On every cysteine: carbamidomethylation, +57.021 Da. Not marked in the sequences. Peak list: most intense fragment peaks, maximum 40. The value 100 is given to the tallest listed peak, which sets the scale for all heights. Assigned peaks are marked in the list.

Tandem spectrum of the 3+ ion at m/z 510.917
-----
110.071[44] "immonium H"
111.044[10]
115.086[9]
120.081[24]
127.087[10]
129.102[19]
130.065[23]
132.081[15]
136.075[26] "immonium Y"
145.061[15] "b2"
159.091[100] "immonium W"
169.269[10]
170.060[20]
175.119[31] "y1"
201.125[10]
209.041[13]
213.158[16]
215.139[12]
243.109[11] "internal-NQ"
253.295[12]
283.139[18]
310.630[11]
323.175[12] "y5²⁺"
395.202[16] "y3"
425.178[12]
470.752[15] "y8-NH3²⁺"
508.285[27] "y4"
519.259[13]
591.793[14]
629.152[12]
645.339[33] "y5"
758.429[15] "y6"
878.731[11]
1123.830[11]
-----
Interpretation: SGWENQAIHLYGR (0.99)
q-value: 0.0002
Protein: Phosphate ABC transporter, periplasmic phosphate-binding protein (pstS, A0A0K2GC49)
Protein positions: 204-216
Neutral mass: 1529.729 Da
Order taken from the database: S1-G2, W3-A7, Y11-G12

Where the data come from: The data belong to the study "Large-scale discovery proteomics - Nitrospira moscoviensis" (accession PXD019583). This sample is of Nitrospira moscoviensis origin. Conditions of this sample: run type: fraction series; strain: M-1; genome: NZ_CP011801.1; material: cells; medium: NOB mineral salts medium with nitrite; setting: membrane bioreactor, steady state; extract: soluble protein fraction, high pH reversed-phase fractionated; fraction: high pH fraction 5. Protein cleavage by trypsin. Mass spectrometer used: Q Exactive.